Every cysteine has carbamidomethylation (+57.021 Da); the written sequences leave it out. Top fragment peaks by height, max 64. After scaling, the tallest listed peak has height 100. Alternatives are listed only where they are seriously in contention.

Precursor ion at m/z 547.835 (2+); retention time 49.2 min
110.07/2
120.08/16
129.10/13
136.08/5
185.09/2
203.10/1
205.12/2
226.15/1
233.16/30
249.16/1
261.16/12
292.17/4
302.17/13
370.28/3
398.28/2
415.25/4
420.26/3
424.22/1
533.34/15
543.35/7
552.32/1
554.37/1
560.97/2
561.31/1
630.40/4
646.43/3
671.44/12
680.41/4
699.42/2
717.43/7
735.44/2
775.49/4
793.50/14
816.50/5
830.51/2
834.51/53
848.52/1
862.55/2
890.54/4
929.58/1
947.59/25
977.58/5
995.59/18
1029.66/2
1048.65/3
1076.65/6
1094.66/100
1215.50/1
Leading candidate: FLYKKLPSV
Confidence: 99%
Also possible: n/a
PTMs: none; Calculated monoisotopic mass: 1093.6536 Da; Share of listed intensity explained: 82%; Bond coverage: 8 of 8; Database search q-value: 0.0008; Order taken from the database: none
Explained peaks: 205.12 = y2; 302.17 = y3; 415.25 = y4; 543.35 = y5; 671.44 = y6; 834.51 = y7; 947.59 = y8; 261.16 = b2; 424.22 = b3; 552.32 = b4; 680.41 = b5; 793.50 = b6; 890.54 = b7; 977.58 = b8; 816.50 = y7-H2O; 929.58 = y8-H2O; 775.49 = b6-H2O; 233.16 = a2; 862.55 = a7; 1094.66 = p; 185.09 = internal PS; 292.17 = internal YK; 370.28 = internal KKL; 420.26 = internal YKK; 533.34 = internal LYKK; 120.08 = imm. F; 136.08 = imm. Y

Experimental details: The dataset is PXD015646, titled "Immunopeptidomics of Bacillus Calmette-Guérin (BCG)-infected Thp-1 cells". Experimental condition: organism: Homo sapiens infected with Mycobacterium bovis BCG; strain: THP-1; material: macrophage-like cells (PMA-differentiated); treatment: infection with BCG-GFP; extract: HLA class I-bound peptides (W6/32 immunoprecipitation); fraction: pooled even HPLC fractions. No protease step here; the peptides were measured undigested. The experiment used Orbitrap Fusion Lumos as its mass spectrometer.